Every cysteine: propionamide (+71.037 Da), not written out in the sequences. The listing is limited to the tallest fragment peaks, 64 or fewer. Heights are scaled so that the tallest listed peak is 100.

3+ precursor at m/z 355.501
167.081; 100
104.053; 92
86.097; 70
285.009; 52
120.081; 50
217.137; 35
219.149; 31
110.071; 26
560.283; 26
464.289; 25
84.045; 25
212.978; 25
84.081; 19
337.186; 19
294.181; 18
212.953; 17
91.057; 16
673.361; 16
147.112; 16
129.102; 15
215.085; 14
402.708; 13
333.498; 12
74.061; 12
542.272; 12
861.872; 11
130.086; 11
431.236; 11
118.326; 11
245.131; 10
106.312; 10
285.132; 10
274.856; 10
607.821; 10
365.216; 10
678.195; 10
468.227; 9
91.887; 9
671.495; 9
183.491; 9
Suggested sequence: EMMLEHFK, 99%
Modifications: none
Intensity explained: 57%
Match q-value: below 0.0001
Organism: Bos taurus
Order not fixed by the main ion series: none
Peak annotations:
167.081; 100 "unassigned"
104.053; 92 "imm(M)"
86.097; 70 "imm(L/I)"
285.009; 52 "unassigned"
120.081; 50 "imm(F)"
217.137; 35 "int ML-28"
219.149; 31 "unassigned"
110.071; 26 "imm(H)"
560.283; 26 "y4"
464.289; 25 "unassigned"
84.045; 25 "imm(E-18)"
212.978; 25 "unassigned"
84.081; 19 "imm(K-17)"
337.186; 19 "y5^2"
294.181; 18 "y2"
212.953; 17 "unassigned"
91.057; 16 "unassigned"
673.361; 16 "y5"
147.112; 16 "y1"
129.102; 15 "y1-18"
215.085; 14 "unassigned"
402.708; 13 "y6^2"
333.498; 12 "unassigned"
74.061; 12 "y1^2"
542.272; 12 "y4-18"
861.872; 11 "unassigned"
130.086; 11 "y1-17"
431.236; 11 "y3"
118.326; 11 "unassigned"
245.131; 10 "int ML"
106.312; 10 "unassigned"
285.132; 10 "int HF"
274.856; 10 "unassigned"
607.821; 10 "unassigned"
365.216; 10 "unassigned"
678.195; 10 "unassigned"
468.227; 9 "y7^2"
91.887; 9 "unassigned"
671.495; 9 "unassigned"
183.491; 9 "unassigned"

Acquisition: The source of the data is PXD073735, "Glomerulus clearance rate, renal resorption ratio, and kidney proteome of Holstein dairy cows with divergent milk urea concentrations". Sample source (organism): Bos taurus. Conditions of this sample: strain: German Holstein; material: kidney cortex and medulla; medium: total mixed ration, 15% crude protein. Digest: trypsin. Data were collected on Q Exactive HF.